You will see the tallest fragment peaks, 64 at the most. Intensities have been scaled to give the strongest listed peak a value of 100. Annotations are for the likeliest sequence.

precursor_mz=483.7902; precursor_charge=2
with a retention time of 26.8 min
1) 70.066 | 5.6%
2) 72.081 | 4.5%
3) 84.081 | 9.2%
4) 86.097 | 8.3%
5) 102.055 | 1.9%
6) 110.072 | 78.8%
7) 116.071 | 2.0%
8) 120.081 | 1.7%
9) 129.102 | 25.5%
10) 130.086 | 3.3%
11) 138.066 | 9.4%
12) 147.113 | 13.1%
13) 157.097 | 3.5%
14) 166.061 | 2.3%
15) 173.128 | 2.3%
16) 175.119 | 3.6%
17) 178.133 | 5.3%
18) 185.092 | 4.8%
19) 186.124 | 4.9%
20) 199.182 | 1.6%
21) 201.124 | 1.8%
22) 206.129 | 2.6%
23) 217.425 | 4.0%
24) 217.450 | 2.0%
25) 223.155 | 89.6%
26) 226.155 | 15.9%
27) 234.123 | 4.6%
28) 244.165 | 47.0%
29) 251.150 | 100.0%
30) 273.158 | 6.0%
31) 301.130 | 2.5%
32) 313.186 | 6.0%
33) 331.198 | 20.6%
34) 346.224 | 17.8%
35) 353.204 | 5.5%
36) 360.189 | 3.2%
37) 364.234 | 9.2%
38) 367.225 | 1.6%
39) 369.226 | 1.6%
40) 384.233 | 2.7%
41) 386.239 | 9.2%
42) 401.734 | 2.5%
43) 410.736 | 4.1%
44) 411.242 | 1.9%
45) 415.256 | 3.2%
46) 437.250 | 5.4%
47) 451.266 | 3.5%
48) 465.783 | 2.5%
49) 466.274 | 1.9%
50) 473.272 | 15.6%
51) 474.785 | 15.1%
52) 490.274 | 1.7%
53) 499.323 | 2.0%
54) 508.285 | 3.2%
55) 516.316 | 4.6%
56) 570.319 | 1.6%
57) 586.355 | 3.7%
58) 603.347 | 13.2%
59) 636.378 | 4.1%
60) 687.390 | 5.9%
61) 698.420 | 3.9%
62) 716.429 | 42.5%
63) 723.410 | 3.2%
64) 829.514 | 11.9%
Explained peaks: 147.113 [y1], 244.165 [y2], 331.198 [y3], 516.316 [y5], 603.347 [y6], 716.429 [y7], 829.514 [y8], 415.256 [y8^2], 251.150 [b2], 364.234 [b3], 451.266 [b4], 508.285 [b5], 636.378 [b6], 723.410 [b7], 410.736 [b8^2], 129.102 [y1-H2O], 130.086 [y1-NH3], 226.155 [y2-H2O], 313.186 [y3-H2O], 698.420 [y7-H2O], 346.224 [b3-H2O], 490.274 [b5-H2O], 353.204 [b7-H2O^2], 401.734 [b8-H2O^2], 223.155 [a2], 474.785 [parent-H2O^2], 157.097 [internal SP-CO], 173.128 [internal LS-CO], 185.092 [internal SP], 186.124 [internal GK], 201.124 [internal LS], 360.189 [internal SGKS], 386.239 [internal LSGK], 70.066 [imm. P], 84.081 [imm. K-NH3], 86.097 [imm. L/I], 110.072 [imm. H]
Peptide: HLLSGKSPK
Posterior probability: 99%
PTMs: none; Formula: C43H75N13O12; Calculated monoisotopic mass: 965.5658 Da; Matched intensity: 86%; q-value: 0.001; Measured neutral mass: 965.566 Da; Specificity: one end was not made by the enzyme; Stretches of unproven order: none

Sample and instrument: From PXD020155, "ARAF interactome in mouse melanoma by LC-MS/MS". Organism of origin: Mus musculus. Recorded for this sample: strain: NRAS-mutated mouse melanoma cells; material: cultured melanoma cells; medium: HAM F-12 with 10% fetal bovine serum; extract: anti-ARAF immunoprecipitation, on-bead tryptic digest. Peptides were generated by digestion with trypsin. The instrument in this experiment was Q Exactive HF-X; ions were fragmented by HCD.